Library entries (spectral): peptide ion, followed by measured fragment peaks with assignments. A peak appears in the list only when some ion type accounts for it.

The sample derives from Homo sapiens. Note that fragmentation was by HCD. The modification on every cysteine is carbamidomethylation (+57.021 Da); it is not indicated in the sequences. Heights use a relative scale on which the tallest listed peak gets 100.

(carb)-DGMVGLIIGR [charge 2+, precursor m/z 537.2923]
131.04  3% [a1]
158.09  3% [y1-NH3]
159.04  8% [b1]
175.12  10% [y1]
198.05  2% [b2-H2O]
199.18  3% [internal-LI-CO]
215.11  3% [y2-NH3]
216.06  33% [b2]
227.18  2% [internal-LI]
232.14  11% [y2]
270.18  6% [internal-VGL]
284.20  10% [internal-GLI]
319.11  5% [a3]
328.20  7% [y3-NH3]
329.09  5% [b3-H2O]
345.22  13% [y3]
347.10  26% [b3]
383.27  4% [internal-VGLI]
428.16  2% [b4-H2O]
441.28  2% [y4-NH3]
446.17  6% [b4]
458.31  23% [y4]
503.19  7% [b5]
571.39  11% [y5]
628.41  100% [y6]
727.48  54% [y7]
858.52  2% [y8]
915.54  10% [y9]
Est. probability: 0.99

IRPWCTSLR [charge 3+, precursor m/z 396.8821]
133.04  29% [immonium C(cam)]
158.09  16% [y1-NH3]
159.09  30% [immonium W]
173.13  18% [internal-SL-CO]
175.12  70% [y1]
201.12  10% [internal-SL]
253.17  93% [b2-NH3]
256.14  22% [internal-PW-CO]
270.19  34% [b2]
271.18  13% [y2-NH3]
284.14  14% [internal-PW]
288.20  21% [y2]
358.21  7% [y3-NH3]
375.24  63% [y3]
440.24  12% [internal-RPW]
476.28  100% [y4]
525.33  34% [a4]
538.28  25% [y8++]
553.33  27% [b4]
619.29  9% [y5-NH3]
636.31  36% [y5]
822.39  11% [y6]
Est. probability: 0.99